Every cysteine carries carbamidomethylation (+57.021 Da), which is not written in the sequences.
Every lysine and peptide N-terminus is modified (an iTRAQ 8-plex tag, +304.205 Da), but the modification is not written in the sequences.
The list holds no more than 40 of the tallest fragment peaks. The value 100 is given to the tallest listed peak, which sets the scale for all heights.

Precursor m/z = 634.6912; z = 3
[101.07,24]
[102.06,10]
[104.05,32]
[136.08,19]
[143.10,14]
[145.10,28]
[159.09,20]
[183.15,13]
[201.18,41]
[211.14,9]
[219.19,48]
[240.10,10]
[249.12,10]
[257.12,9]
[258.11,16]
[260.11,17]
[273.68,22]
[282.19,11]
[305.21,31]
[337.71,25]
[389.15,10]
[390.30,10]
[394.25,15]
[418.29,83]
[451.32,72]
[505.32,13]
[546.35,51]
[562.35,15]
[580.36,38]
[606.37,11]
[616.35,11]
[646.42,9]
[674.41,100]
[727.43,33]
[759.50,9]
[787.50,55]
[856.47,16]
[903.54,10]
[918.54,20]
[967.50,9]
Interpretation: IQQIMQEFEK
Confidence in the match: very high
Calculated monoisotopic mass: 1901.0542 Da; Precursor error: -1.3 ppm; Backbone bonds with an ion: 9 of 9; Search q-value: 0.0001; Observed mass: 1901.052 Da; Termini: one end was not made by the enzyme
Peak annotations:
m/z 101.07: imm. Q
m/z 102.06: imm. E
m/z 104.05: imm. M
m/z 240.10: internal QE-18
m/z 257.12: internal QQ
m/z 258.11: internal QE
m/z 260.11: internal MQ
m/z 305.21: intact tag
m/z 389.15: internal MQE
m/z 390.30: a1
m/z 418.29: b1
m/z 451.32: y1
m/z 546.35: b2
m/z 562.35: y2-18
m/z 580.36: y2
m/z 646.42: a3
m/z 674.41: b3
m/z 727.43: y3
m/z 759.50: a4
m/z 787.50: b4
m/z 856.47: y4
m/z 918.54: b5
m/z 967.50: y5-17

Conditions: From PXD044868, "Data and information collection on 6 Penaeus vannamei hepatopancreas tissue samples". The specimen is from Penaeus vannamei. Sample details: material: hepatopancreas; treatment: white spot syndrome virus infection; time: 12 h post infection. Proteins were digested with trypsin. The instrument in this experiment was Q Exactive HF.